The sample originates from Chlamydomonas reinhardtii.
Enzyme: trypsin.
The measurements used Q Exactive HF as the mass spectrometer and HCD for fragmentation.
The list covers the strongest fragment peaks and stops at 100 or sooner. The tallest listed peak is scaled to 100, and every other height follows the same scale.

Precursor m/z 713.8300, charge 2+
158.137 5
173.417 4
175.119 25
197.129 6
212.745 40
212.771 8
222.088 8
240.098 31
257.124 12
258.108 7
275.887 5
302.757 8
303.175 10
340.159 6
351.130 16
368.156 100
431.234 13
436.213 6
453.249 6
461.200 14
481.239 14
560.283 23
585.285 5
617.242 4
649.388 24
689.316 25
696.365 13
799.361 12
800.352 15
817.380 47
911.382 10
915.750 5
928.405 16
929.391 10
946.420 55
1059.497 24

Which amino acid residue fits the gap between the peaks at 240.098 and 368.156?
A difference of 128.058 is observed; it matches glutamine (Q), residue mass 128.059.

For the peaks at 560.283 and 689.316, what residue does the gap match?
The residue matching the gap of 129.033 is glutamate (E), residue mass 129.043.

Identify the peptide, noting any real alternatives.
[-17.0265]-QQQLEQEEQQR (prob. 99%)

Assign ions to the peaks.
b3 at 368.156; y7 at 946.420; y6 at 817.380; b2 at 240.098; y5 at 689.316; y1 at 175.119; y8 at 1059.497; y4 at 560.283; b3-NH3 at 351.130; y7-H2O at 928.405; y6-NH3 at 800.352; b4 at 481.239; y3 at 431.234; y6-H2O at 799.361; internal QQ at 257.124; y2 at 303.175; y7-NH3 at 929.391; b2-H2O at 222.088; internal EQ at 258.108; a3 at 340.159; y9-H2O++ at 585.285

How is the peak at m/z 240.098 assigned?
m/z 240.098 is b2: the first 2 residues (QQ), charge 1+.

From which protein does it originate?
Tubulin--tyrosine ligase-like protein 5 (CHLRE_03g144404v5, A0A2K3DV48), residues 74 to 84.